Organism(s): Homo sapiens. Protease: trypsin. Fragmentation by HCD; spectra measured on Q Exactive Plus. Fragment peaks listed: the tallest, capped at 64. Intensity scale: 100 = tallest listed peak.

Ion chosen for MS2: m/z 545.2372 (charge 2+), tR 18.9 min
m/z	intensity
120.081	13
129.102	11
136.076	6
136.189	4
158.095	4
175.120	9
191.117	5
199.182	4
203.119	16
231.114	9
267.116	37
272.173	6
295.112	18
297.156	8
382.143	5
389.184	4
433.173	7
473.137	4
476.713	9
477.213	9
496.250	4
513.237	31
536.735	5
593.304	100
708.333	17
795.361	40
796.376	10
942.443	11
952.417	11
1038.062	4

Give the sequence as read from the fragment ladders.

At charge 2+, a precursor m/z of 545.2372 gives a neutral mass of 1088.460 Da.

The y ladder begins at 19.018 (water plus a proton) and is read from the C-terminus:
y1 175.120: +156.102 = R
y? 496.250: +321.130 = an open gap
y? 593.304: +97.054 = P
y? 708.333: +115.029 = D
y? 795.361: +87.028 = S
y? 942.443: +147.082 = F
Last y ion to MH+: 147.02 = M(+15.99)

b series (read from the N-terminus; start 1.007, a proton):
b2 295.112: +294.105 = possibly F + M(+15.99), or M + Y (order not shown)
b3 382.143: +87.031 = S

These steps get as far as M(+15.99)FSDP{321.130}R, leaving the gaps open.

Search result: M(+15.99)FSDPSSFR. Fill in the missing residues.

SSF weighs 321.132, for the gap of 321.130.
Whole peptide: calculated 1088.460 Da, measured 1088.460.

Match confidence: 99%
Peak labels: y1 at 175.120; y4 at 496.250; y5 at 593.304; y5^2 at 297.156; y6 at 708.333; y7 at 795.361; y8 at 942.443; b2 at 295.112; b3 at 382.143; y1-NH3 at 158.095; y7-H2O^2 at 389.184; b2-CH4SO at 231.114; b4-CH4SO at 433.173; a2 at 267.116; prec-CH4SO^2 at 513.237; imm F at 120.081